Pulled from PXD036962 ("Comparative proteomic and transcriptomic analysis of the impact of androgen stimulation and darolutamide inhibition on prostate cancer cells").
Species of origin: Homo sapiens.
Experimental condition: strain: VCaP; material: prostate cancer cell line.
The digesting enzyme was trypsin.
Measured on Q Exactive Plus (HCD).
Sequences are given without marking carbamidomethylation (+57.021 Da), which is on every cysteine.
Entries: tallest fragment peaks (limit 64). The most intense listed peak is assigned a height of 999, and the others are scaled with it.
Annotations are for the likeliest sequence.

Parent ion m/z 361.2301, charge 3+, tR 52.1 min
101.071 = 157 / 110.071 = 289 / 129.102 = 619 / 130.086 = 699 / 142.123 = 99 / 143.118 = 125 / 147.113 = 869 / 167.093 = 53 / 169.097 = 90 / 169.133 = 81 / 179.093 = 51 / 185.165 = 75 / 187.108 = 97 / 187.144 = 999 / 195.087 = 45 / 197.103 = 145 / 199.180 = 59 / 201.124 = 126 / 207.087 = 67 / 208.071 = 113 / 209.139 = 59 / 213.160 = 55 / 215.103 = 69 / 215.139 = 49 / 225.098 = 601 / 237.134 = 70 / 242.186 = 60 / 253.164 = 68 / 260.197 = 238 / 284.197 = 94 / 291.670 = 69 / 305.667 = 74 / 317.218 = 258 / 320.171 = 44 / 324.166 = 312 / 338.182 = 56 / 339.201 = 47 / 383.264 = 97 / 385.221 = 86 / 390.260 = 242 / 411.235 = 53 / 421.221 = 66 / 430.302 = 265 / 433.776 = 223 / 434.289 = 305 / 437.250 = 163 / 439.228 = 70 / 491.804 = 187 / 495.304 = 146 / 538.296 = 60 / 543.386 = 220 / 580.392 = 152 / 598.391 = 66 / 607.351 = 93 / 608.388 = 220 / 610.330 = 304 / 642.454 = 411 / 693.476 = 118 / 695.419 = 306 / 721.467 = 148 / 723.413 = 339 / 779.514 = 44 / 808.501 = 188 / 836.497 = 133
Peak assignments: 147.113 = y1 +K, 260.197 = y2 +L, 187.144 = y3++ +L, 598.391 = y5 +PQ, 434.289 = y7++ +IR, 491.804 = y8++ +D, 215.103 = b2 +VD, 129.102 = y1-H2O, 130.086 = y1-NH3, 242.186 = y2-H2O, 187.108 = a2, 339.201 = PQL internal, 385.221 = DIR internal, 495.304 = IRPQ internal, 101.071 = imm. Q
Best candidate: VDIRPQLLK
Probability: 0.98
Molecular formula: C49H88N14O13
Theoretical neutral mass: 1080.6655 Da
Matched intensity: 39%
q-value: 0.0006
Taxon: Homo sapiens